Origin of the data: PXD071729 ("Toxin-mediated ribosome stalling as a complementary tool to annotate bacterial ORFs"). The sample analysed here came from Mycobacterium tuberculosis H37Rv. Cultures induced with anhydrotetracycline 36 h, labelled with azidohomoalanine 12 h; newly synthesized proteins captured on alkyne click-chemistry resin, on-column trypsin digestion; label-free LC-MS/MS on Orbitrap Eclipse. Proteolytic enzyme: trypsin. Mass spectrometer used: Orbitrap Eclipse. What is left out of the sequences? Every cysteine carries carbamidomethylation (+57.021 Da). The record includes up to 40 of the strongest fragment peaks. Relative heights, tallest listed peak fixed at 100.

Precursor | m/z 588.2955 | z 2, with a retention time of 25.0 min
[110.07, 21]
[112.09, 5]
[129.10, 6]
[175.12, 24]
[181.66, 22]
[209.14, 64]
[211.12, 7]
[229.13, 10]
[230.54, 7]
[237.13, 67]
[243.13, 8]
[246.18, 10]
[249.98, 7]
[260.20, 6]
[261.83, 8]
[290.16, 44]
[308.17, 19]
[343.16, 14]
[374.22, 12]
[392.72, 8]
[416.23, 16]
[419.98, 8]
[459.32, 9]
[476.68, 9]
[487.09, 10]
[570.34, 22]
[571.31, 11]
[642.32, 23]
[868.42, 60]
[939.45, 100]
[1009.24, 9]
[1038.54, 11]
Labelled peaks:
y1 +R	175.12
y4 +PSG	416.23
y6 +PE	642.32
y8 +PE	868.42
y9 +A	939.45
b2 +HV	237.13
b3 +A	308.17
b3-H2O	290.16
a2	209.14
Imm-H	110.07
Imm-R-NH3	112.09
ID: HVAPEPEPSGR - firm
Elemental formula: C50H78N16O17
Calculated monoisotopic mass: 1174.5731 Da
Precursor error: +2.9 ppm
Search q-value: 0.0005
From protein: Conserved protein (Rv0822c, I6WZI4)
Residues: 74-84
Precursor neutral mass: 1174.576 Da
Order not fixed by the main ion series: H1-V2, P4-E5, P6-E7, P8-G10